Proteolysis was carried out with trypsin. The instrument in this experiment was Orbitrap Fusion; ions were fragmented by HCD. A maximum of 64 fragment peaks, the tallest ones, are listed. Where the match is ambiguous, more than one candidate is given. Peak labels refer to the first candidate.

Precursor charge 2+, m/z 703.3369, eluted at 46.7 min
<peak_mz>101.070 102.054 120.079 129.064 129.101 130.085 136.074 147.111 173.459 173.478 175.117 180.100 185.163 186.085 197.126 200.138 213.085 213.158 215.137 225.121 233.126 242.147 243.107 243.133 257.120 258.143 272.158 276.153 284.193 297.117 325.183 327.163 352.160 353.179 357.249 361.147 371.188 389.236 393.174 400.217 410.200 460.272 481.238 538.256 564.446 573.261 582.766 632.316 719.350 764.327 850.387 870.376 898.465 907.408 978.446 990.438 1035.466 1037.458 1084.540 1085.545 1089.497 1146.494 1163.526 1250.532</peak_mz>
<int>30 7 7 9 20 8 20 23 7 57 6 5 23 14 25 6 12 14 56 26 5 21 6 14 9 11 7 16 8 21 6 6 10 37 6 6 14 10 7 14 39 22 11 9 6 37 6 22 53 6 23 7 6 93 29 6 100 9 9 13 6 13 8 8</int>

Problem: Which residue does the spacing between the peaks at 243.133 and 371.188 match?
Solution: Peak-to-peak difference 128.055; matches glutamine (Q), residue mass 128.059.

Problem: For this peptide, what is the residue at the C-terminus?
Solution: K (lysine).

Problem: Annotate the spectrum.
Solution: immonium Q 101.070; a1 102.054; int(GA) 129.064; y1-H2O 129.101; y1-NH3 130.085; y1 147.111; int(QG) 186.085; a2 215.137; b2-H2O 225.121; int(LQ) 242.147; b2 243.133; int(QGA) 257.120; y2-H2O 258.143; y2 276.153; b3-H2O 353.179; b3 371.188; y3 389.236; b4-H2O 410.200; y4 460.272; b5-H2O 481.238; b6-H2O 538.256; y12-H2O(2+) 573.261; y6 632.316; y7 719.350; y8 850.387; y9 907.408; y10 978.446; y11 1035.466; y12-NH3 1146.494; y12 1163.526

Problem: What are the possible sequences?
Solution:
* ELQGAGMSGDALEK [confident]

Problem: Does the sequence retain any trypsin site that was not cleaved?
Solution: None.

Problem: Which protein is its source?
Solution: Glucose-6-phosphate isomerase (H4Q32_018101, A0ABQ8LBK7), residues 453 to 466; it is shared, with other genes numbering 1.

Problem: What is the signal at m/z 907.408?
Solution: The m/z 907.408 peak is y9, meaning the last 9 residues (GMSGDALEK), charge 1+.